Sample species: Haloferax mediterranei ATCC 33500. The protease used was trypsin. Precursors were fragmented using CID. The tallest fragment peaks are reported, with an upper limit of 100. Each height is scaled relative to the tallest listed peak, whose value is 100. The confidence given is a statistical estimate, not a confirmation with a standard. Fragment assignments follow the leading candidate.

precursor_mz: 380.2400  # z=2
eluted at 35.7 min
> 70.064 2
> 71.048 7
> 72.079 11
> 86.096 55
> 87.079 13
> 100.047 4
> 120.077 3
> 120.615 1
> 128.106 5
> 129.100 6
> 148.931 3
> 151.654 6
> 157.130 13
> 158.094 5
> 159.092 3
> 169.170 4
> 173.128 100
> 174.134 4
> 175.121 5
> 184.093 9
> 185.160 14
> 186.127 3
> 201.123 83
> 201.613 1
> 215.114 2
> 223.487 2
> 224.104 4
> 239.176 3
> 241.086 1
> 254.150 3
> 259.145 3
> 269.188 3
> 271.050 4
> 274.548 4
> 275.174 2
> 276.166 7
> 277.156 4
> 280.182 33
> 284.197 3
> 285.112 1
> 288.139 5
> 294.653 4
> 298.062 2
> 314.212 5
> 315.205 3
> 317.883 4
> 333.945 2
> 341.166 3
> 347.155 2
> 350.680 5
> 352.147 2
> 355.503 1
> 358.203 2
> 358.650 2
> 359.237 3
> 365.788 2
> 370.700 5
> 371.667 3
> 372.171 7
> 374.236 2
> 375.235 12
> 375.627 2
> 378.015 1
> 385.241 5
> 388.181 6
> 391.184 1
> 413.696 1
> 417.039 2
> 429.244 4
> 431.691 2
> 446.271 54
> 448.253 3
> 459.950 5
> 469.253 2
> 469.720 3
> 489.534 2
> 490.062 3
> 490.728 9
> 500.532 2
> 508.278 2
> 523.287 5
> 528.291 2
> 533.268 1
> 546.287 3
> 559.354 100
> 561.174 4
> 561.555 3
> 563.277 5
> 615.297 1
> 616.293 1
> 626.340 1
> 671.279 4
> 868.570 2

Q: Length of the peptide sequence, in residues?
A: Its length is 7 residues.

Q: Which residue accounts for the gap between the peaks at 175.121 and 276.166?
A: The observed gap, 101.045, agrees with the residue mass of threonine (T), 101.048.

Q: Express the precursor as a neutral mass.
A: It comes to 758.465 Da, via (m/z − 1.00728) × 2.

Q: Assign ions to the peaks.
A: 175.12 (y1 +R), 276.17 (y2 +T), 375.24 (y3 +V), 446.27 (y4 +A), 559.35 (y5 +I), 280.18 (y5^2), 201.12 (b2 +SI), 314.21 (b3 +I), 385.24 (b4 +A), 158.09 (y1-17), 358.20 (y3-17), 429.24 (y4-17), 173.13 (a2), 284.20 (internal IAV), 72.08 (immonium V), 86.10 (immonium L/I)

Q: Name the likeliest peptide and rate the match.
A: SIIAVTR (confidence 0.95)

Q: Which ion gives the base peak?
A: The signal at m/z 559.354 corresponds to y5, namely the last 5 residues (IAVTR), charge 1+.